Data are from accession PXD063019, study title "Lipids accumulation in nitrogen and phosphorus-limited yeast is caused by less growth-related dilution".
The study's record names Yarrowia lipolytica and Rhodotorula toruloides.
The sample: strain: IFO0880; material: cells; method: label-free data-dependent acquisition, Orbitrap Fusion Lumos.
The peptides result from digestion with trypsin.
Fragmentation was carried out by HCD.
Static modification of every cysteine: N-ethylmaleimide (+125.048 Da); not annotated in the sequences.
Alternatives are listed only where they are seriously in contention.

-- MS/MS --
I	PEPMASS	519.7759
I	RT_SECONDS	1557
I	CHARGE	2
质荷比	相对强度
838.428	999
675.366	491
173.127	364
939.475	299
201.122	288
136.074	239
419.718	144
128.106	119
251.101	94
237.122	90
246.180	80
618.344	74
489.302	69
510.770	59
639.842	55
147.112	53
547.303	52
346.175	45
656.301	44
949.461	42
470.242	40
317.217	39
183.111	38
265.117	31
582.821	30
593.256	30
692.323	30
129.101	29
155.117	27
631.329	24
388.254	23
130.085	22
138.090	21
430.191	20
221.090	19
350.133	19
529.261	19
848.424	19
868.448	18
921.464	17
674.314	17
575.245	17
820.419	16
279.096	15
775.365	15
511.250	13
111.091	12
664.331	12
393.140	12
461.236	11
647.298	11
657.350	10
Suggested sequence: VTYGETAAVK
How sure: confident
PTMs: none
Molecular formula: C46H75N11O16
Precursor error: -2.0 ppm
Bond coverage: 9 of 9
Measured neutral mass: 1037.537 Da
Residues the ladder does not order: none
Matched peaks: 147.112 y1, 246.180 y2, 317.217 y3, 388.254 y4, 489.302 y5, 618.344 y6, 675.366 y7, 838.428 y8, 419.718 y8^2, 939.475 y9, 470.242 y9^2, 201.122 b2, 129.101 y1-H2O, 130.085 y1-NH3, 657.350 y7-H2O, 820.419 y8-H2O, 921.464 y9-H2O, 461.236 y9-H2O^2, 183.111 b2-H2O, 346.175 b3-H2O, 775.365 b8-H2O, 173.127 a2, 510.770 precursor-H2O^2, 221.090 YG internal, 237.122 TY-CO internal, 265.117 TY internal, 350.133 YGE internal, 136.074 immonium Y